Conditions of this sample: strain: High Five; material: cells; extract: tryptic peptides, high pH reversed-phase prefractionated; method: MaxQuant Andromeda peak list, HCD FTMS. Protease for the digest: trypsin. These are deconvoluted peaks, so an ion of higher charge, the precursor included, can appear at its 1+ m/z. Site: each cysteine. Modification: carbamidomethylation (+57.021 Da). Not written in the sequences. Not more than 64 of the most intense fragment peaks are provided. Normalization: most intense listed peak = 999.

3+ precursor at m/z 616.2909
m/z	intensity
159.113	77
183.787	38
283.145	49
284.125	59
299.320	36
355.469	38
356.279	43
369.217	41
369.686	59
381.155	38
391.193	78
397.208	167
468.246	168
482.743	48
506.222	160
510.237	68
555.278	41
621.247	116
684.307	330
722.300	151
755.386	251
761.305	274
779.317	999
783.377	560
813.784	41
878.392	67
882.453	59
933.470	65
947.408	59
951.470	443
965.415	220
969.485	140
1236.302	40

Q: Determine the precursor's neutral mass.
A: Taking the proton mass 1.00728 off the m/z and then multiplying by 3 gives 1845.851 Da.

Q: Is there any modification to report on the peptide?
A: No.

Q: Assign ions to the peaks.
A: 391.193 = y_3+ | 506.222 = y_4+ | 621.247 = y_5+ | 722.300 = y_6+ | 779.317 = y_7+ | 878.392 = y_8+ | 965.415 = y_9+ | 555.278 = b_5+ | 684.307 = b_6+ | 783.377 = b_7+ | 882.453 = b_8+ | 969.485 = b_9+ | 761.305 = y_7-H2O+ | 381.155 = y_7-H2O++ | 947.408 = y_9-H2O+ | 951.470 = b_9-H2O+ | 755.386 = a_7+

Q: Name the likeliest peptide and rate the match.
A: AAFHQEVVSVGTDDESR (99%)

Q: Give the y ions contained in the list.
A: y3, y4, y5, y6, y7, y8 and y9.

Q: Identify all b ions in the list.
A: b5, b6, b7, b8 and b9.

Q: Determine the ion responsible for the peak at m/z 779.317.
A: m/z 779.317 is y_7+: the last 7 residues (GTDDESR), charge 1+.

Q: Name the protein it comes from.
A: DNA-directed RNA polymerase III subunit RPC4 isoform X1 (LOC113502142, A0A7E5WF68, Trichoplusia ni), residues 322 to 338.